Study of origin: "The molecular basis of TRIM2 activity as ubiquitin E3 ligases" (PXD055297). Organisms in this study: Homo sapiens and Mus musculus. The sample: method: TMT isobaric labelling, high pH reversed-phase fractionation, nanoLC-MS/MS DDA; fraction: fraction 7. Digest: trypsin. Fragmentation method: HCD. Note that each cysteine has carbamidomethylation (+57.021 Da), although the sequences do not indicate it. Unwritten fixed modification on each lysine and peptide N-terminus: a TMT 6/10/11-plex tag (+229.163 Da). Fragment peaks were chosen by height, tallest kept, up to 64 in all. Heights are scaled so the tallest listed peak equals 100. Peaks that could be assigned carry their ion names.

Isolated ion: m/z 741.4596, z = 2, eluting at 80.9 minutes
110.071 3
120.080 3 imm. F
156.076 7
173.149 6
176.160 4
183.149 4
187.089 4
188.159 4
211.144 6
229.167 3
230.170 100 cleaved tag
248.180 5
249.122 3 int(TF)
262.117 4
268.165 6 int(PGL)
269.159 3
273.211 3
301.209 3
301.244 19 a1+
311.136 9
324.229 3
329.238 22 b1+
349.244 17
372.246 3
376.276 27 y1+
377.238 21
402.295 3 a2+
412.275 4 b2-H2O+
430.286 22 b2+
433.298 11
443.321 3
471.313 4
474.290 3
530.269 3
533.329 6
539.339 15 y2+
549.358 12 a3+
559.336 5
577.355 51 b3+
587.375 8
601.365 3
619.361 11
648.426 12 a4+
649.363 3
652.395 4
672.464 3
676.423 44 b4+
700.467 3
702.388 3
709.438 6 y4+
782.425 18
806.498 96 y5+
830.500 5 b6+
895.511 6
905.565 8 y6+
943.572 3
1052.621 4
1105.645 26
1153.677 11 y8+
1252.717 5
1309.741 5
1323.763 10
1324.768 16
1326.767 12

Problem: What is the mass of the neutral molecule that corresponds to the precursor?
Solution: The calculation (m/z − 1.00728) × 2 returns 1480.905 Da.

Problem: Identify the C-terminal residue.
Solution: K (lysine).

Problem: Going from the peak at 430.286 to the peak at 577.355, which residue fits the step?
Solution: Gap: 147.069 | Match: phenylalanine (F) | Residue mass: 147.068

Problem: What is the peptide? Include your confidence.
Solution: VTFVPGLYK, 99%

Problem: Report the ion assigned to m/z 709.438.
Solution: Identity of m/z 709.438: y4+ - the last 4 residues (GLYK), charge 1+.